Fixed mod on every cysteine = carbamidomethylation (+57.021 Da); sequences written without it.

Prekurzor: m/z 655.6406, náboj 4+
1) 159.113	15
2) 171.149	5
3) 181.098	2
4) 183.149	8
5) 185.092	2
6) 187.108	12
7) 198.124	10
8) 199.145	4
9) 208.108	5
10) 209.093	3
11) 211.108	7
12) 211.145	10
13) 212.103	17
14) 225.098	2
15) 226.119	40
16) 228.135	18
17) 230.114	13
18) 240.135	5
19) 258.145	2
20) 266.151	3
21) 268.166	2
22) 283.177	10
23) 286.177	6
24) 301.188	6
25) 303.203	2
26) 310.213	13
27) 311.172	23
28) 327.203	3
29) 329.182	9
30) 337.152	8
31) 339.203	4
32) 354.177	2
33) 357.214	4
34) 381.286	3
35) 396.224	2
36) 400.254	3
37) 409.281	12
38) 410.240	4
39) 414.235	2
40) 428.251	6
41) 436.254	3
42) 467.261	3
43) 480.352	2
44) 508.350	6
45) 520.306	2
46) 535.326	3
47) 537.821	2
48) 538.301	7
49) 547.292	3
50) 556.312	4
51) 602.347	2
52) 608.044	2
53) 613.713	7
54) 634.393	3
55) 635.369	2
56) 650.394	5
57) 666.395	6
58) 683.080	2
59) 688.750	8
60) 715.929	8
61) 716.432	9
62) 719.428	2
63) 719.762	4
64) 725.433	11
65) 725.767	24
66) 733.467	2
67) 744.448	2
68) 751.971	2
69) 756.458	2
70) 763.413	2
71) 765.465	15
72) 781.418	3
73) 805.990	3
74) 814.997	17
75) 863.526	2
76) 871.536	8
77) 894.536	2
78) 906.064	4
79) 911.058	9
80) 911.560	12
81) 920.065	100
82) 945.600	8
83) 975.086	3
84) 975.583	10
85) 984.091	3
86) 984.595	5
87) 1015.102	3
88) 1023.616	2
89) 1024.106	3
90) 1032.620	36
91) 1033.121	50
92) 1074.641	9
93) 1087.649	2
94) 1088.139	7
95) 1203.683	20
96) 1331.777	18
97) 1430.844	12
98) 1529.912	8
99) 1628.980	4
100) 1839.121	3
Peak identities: 159.113 = int. SV-28, 171.149 = int. VV-28, 183.149 = int. PL-28, 187.108 = int. SV, 198.124 = int. QP-28, 199.145 = int. VV, 211.145 = int. PL, 212.103 = b3-18, 226.119 = int. QP, 228.135 = int. VQ, 230.114 = b3, 240.135 = int. KE-18, 258.145 = int. KE, 268.166 = int. SVV-18, 286.177 = int. SVV, 301.188 = a4, 310.213 = int. PLV, 311.172 = b4-18, 327.203 = int. VVQ, 329.182 = b4, 339.203 = int. QPL, 354.177 = int. QPQ, 357.214 = int. VKE, 400.254 = y7-18^2, 409.281 = int. PLVV, 410.240 = b5-18, 414.235 = int. SVVQ, 428.251 = b5, 436.254 = int. PQPL, 508.350 = int. PLVVV, 535.326 = int. PQPLV, 537.821 = y9^2, 538.301 = b6-18, 556.312 = b6, 602.347 = y10^2, 613.713 = y16^3, 634.393 = int. PQPLVV, 666.395 = y11^2, 688.750 = y18^3, 715.929 = y12^2, 716.432 = y12^2 iso1, 756.458 = y13-18^2, 763.413 = b8-18, 765.465 = y13^2, 781.418 = b8, 805.990 = y14-18^2, 814.997 = y14^2, 871.536 = y15^2, 911.058 = y16-18^2, 911.560 = y16-17^2, 920.065 = y16^2, 945.600 = y8, 975.086 = y17-18^2, 975.583 = y17-17^2, 984.091 = y17^2, 984.595 = y17^2 iso1, 1023.616 = y18-18^2, 1024.106 = y18-17^2, 1032.620 = y18^2, 1033.121 = y18^2 iso1, 1074.641 = y9, 1087.649 = y19-18^2, 1088.139 = y19-17^2, 1203.683 = y10, 1331.777 = y11, 1430.844 = y12, 1529.912 = y13, 1628.980 = y14, 1839.121 = y16
Peptide: AASVVQPQPLVVVKEEKIHS[Dehydrated]PIIR [75%]
Neutral mass: 2618.533 Da

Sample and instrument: The biological material was derived from Homo sapiens. Recorded for this sample: strain: HEK293T; material: Myc-BRD4 immunoprecipitate gel band; genotype: overexpression of Myc-BRD4. For digestion, trypsin was used. Note that the data were acquired on Orbitrap Fusion Lumos with HCD fragmentation.